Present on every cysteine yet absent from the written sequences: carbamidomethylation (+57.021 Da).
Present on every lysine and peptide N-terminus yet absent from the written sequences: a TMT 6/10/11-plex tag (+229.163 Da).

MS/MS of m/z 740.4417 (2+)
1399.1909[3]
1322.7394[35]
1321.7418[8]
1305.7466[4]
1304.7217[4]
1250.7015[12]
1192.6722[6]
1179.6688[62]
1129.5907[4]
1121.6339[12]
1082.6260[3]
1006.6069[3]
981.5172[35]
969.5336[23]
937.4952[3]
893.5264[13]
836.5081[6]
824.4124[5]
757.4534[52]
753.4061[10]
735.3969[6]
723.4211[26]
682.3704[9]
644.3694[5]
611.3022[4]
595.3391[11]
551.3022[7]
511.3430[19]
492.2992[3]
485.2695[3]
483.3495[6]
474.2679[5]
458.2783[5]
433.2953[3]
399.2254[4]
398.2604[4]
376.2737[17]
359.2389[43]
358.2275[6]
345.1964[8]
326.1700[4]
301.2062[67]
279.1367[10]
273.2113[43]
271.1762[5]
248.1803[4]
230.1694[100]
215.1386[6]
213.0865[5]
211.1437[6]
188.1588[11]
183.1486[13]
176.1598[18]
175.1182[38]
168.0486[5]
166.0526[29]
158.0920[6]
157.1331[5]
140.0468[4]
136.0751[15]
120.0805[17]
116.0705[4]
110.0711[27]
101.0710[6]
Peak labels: y1-NH3+ (158.0920); y1+ (175.1182); int. PL-CO (183.1486); int. PL (211.1437); int. PD (213.0865); intact tag (230.1694); y2-NH3+ (271.1762); a1+ (273.2113); b1+ (301.2062); int. LPD (326.1700); y3+ (359.2389); b2+ (398.2604); int. DLGI (399.2254); y4+ (474.2679); a3+ (483.3495); y9++ (485.2695); b3+ (511.3430); int. PDLGID (611.3022); y6+ (644.3694); b5+ (723.4211); y7+ (757.4534); b6+ (836.5081); b7+ (893.5264); y9+ (969.5336); b8+ (1006.6069); y10+ (1082.6260); b9+ (1121.6339); y11+ (1179.6688); b10+ (1192.6722); b11+ (1305.7466)
Ranking:
1. APLPDLGIDAIR (confident)
Mods: only the fixed ones; Mass error: +1.9 ppm; Backbone bonds with an ion: 10 of 11; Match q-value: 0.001; Protein: Laminin subunit gamma-1 (NEMVEDRAFT_v1g119462, A7SIF3); Protein positions: 1256-1267; Observed mass: 1478.869 Da

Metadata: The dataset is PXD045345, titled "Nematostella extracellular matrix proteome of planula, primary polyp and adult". Organism of origin: Nematostella vectensis. Conditions of this sample: material: decellularized mesoglea (extracellular matrix). Proteins were proteolysed with trypsin. Instrument for these spectra: Q Exactive.